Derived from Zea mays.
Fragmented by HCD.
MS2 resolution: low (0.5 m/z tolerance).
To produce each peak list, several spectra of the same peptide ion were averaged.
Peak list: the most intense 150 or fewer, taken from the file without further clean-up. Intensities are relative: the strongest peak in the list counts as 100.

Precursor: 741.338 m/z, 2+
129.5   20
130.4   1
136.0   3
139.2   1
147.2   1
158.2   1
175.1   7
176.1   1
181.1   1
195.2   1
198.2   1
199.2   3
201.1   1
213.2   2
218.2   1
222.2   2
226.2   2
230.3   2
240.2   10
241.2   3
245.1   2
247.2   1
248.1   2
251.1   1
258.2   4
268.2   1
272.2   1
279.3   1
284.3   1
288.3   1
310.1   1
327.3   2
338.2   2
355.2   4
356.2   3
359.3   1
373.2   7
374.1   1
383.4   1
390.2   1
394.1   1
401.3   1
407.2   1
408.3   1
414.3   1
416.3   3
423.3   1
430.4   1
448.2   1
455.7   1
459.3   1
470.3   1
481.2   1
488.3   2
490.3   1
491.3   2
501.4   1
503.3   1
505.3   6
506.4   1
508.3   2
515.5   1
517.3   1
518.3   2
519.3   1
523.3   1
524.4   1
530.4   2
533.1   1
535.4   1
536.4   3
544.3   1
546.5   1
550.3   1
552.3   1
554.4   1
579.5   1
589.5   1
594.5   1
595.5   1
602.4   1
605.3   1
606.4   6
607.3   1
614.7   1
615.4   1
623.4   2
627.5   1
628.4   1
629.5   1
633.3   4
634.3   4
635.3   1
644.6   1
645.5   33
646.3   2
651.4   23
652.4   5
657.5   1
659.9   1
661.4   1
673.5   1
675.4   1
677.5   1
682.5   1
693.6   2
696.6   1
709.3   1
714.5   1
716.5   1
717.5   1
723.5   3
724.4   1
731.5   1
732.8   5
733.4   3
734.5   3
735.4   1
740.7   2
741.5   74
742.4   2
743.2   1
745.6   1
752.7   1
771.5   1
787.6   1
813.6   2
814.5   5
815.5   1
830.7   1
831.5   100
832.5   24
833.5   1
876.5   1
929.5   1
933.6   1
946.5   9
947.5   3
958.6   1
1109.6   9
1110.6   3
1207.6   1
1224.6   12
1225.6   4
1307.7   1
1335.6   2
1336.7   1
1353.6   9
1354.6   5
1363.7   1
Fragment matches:
175.1,y1 +R
505.3,y4 +GC[Carbamidomethyl]L
606.4,y5 +T
734.5,y6 +Q
831.5,y7 +P
416.3,y7++
946.5,y8 +D
1109.6,y9 +Y
1224.6,y10 +D
1353.6,y11 +E
258.2,b2 +KE
373.2,b3 +D
536.4,b4 +Y
651.4,b5 +D
814.5,y7-NH3
240.2,b2-H2O
355.2,b3-H2O
633.3,b5-H2O
634.3,b5-NH3
645.5,b11-H2O++
508.3,a4
136.0,imm(Y)
374.1,b3 isotope
506.4,y4 isotope
607.3,y5 isotope
635.3,b5-NH3 isotope
652.4,b5 isotope
735.4,y6 isotope
815.5,y7-NH3 isotope
832.5,y7 isotope
947.5,y8 isotope
1110.6,y9 isotope
1225.6,y10 isotope
1354.6,y11 isotope
Call: KEDYDPQTGC[Carbamidomethyl]LR
How sure: 99%
Bond coverage: 9 of 11